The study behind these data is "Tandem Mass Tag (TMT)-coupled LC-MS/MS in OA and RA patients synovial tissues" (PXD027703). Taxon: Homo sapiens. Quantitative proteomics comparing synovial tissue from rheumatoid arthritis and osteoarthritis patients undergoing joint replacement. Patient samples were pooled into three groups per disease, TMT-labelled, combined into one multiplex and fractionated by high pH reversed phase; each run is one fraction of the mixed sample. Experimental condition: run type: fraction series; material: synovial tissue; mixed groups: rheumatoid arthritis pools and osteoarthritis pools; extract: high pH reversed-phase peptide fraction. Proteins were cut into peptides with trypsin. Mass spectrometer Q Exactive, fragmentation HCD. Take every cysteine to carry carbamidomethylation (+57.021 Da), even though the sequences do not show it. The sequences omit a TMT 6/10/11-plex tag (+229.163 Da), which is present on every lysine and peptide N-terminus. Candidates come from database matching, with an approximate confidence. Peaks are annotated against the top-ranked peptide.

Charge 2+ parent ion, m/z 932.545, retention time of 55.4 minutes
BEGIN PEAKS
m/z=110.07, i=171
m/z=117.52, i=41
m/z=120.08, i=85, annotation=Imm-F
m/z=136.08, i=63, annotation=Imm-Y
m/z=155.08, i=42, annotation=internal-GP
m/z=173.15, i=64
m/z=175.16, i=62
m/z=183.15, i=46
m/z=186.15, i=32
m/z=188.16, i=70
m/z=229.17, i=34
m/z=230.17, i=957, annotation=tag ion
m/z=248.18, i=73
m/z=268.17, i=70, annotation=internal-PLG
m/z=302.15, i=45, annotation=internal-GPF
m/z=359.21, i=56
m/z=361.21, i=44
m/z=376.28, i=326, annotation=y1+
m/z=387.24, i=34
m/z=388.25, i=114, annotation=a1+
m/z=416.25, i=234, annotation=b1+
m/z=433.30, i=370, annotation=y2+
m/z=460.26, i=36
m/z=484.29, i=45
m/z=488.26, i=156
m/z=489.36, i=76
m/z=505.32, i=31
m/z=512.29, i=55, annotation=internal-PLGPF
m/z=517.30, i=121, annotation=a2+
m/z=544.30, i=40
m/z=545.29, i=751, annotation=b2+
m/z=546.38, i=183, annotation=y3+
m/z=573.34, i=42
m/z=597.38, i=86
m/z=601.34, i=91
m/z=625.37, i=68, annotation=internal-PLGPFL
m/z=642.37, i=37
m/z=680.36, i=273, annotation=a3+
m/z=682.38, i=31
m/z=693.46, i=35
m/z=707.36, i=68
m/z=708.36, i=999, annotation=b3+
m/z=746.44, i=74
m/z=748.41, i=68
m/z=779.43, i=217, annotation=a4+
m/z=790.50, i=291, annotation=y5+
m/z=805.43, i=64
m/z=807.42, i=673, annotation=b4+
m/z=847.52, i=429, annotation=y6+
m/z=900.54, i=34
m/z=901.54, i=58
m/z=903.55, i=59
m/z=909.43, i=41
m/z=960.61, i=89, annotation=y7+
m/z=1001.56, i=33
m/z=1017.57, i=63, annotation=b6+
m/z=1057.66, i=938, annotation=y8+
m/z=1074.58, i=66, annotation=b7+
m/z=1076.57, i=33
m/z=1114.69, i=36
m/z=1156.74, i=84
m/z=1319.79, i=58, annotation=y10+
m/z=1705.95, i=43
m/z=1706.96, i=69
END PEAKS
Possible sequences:
- WEYVPLGPFLGK (confident, 99%)
PTMs: only the fixed ones; Molecular formula: C87[13C]8H140N16[15N]2O20; Theoretical neutral mass: 1863.0700 Da; Explained intensity: 78%; Bond coverage: 10 of 11; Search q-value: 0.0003; Observed mass: 1863.075 Da